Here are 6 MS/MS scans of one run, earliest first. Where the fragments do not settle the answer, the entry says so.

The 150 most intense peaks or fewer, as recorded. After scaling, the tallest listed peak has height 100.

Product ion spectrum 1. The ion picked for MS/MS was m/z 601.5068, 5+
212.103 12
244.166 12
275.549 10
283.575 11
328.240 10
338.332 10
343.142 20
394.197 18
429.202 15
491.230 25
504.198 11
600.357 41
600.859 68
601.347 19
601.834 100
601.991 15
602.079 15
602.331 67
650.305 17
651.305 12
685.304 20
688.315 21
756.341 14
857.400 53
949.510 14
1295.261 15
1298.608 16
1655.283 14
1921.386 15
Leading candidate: ALNDHHVYLEGTLLKPNMVTAGHSC[+57.0215]PK with an M+1 precursor [0.90]
Intensity explained: 37%
Ions assigned: 212.103: int PN, 244.166: y2, 343.142: int PNM, 394.197: b7^2, 429.202: y8^2, 491.230: y4, 504.198: int NDHH, 685.304: y6, 688.315: b6, 756.341: y7, 857.400: y8, 949.510: b17-18^2, 1298.608: y12

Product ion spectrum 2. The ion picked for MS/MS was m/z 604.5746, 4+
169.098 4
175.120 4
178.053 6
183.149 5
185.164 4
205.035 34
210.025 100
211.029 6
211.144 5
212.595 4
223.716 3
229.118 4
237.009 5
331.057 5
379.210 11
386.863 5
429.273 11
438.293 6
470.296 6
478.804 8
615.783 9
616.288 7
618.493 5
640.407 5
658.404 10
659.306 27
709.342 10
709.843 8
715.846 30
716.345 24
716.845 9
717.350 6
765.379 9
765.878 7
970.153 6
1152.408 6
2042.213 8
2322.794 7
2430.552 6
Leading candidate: RPLYKNIVLSGGSTMFRDFGR with an M+1 precursor [0.90]
Intensity explained: 35%
Ions assigned: 175.120: y1, 379.210: y3, 615.783: y11^2, 616.288: y11^2+i, 658.404: b5, 659.306: y12^2, 715.846: y13^2, 716.345: y13^2+i, 716.845: y13^2+2i, 717.350: y13^2+3i, 765.379: y14^2, 765.878: y14^2+i

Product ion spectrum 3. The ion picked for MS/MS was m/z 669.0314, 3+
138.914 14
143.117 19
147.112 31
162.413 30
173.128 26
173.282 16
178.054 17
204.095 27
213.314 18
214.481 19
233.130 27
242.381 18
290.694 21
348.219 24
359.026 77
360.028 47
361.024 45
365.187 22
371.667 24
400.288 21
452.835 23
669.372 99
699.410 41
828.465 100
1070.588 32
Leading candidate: RTLQSLEIELQSQISMK with an M+1 precursor [0.90]
Intensity explained: 27%
Ions assigned: 147.112: y1, 365.187: y3, 699.410: b6, 828.465: b7, 1070.588: b9

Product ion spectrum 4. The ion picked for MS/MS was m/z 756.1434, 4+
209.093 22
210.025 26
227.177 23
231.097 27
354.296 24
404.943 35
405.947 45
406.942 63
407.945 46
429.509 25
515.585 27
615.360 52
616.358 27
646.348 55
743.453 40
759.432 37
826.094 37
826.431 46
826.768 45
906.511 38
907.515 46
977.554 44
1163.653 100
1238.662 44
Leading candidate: SVTEQGGELSNEERNLLSVAYKNVVGAR with an M+2 precursor [0.60]
Ions assigned: 615.360: y6, 616.358: y6+i, 743.453: y7, 906.511: y8, 907.515: y8+i, 977.554: y9, 1163.653: y11

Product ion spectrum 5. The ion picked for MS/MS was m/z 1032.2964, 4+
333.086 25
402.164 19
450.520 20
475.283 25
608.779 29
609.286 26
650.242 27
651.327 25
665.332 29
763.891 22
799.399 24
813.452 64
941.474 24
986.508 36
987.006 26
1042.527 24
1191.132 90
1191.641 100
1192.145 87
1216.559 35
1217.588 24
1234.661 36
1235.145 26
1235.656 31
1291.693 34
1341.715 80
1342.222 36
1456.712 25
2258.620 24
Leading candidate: NTGEVKALAGC[+57.0215]DLLTISPSLLGELSKDHSTVTPMLTVQK with an M+2 precursor [0.60]
Ions assigned: 333.086: int GC[+57.0215]D, 402.164: b4, 475.283: y4, 608.779: b12^2, 609.286: b12^2+i, 665.332: b13^2, 763.891: b15-17^2, 813.452: b8, 1191.132: y22^2, 1191.641: y22^2+i, 1192.145: y22^2+2i, 1216.559: b12, 1234.661: y23^2, 1341.715: y12

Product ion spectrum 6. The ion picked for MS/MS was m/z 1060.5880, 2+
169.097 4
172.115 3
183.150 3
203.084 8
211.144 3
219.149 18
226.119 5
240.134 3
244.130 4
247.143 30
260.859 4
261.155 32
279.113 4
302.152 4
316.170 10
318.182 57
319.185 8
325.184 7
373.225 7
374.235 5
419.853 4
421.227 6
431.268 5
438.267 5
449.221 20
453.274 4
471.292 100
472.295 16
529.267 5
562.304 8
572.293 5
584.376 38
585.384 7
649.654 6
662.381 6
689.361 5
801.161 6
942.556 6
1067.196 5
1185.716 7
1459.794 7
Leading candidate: FVAMIVDASGGGAFLVLPLNK with an M+1 precursor [0.90]
Intensity explained: 80%
Taxon: Salmo salar
Ions assigned: 183.150: int LP-28, 203.084: int AM, 211.144: int LP, 219.149: a2, 244.130: y2-17, 247.143: b2, 261.155: y2, 302.152: int VAM, 316.170: int AMI, 318.182: b3, 319.185: b3+i, 325.184: int PLN, 374.235: y3, 421.227: a4, 431.268: int AFLV, 438.267: int LPLN, 449.221: b4, 471.292: y4, 472.295: y4+i, 562.304: b5, 584.376: y5, 585.384: y5+i

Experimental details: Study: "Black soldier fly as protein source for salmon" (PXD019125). Species: Salmo salar. Experimental condition: material: skin mucus; time: 7 weeks of feeding. Proteins were subjected to digestion with trypsin. MS/MS on Q Exactive, fragmentation by HCD.